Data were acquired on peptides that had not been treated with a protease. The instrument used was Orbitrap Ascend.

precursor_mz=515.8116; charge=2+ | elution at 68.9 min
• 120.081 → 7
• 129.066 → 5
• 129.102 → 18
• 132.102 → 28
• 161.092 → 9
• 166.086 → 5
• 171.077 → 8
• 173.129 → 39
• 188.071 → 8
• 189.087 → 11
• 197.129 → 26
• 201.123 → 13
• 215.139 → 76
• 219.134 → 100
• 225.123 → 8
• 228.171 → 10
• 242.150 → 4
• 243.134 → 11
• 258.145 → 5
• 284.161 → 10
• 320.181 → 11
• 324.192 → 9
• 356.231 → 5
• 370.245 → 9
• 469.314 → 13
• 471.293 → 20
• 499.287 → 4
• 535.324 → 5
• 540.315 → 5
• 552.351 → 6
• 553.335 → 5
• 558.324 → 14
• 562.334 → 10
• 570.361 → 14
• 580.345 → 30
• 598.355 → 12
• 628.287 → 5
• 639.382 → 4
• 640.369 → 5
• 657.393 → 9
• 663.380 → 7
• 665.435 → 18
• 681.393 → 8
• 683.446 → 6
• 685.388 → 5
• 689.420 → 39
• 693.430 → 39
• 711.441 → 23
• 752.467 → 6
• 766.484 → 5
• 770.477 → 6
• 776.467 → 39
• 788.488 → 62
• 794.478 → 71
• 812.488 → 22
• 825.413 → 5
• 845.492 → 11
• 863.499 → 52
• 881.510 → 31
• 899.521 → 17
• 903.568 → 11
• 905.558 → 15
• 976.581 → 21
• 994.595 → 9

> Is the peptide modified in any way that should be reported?
Modifications to report: none.

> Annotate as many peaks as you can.
y(1) 132.102
internal TS-CO 161.092
internal TS-H2O 171.077
internal TS 189.087
y(2)-H2O 201.123
a(2) 215.139
y(2) 219.134
b(2)-H2O 225.123
internal VK 228.171
internal QI 242.150
b(2) 243.134
y(3) 320.181
b(3)-H2O 324.192
internal VKQ 356.231
internal KQI 370.245
internal IVKQ 469.314
internal KQIT 471.293
a(5) 570.361
b(5)-H2O 580.345
b(5) 598.355
a(6) 683.446
y(6) 689.420
b(6)-H2O 693.430
b(6) 711.441
y(7)-H2O 770.477
y(7) 788.488
b(7)-H2O 794.478
b(7) 812.488
b(8)-H2O 881.510
b(8) 899.521

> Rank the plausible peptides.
{"EIVKQITSI": 0.99}

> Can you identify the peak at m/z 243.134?
That's b(2) at m/z 243.134, in other words the first 2 residues (EI), charge 1+.

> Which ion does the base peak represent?
At m/z 219.134: y(2), corresponding to the last 2 residues (SI), charge 1+.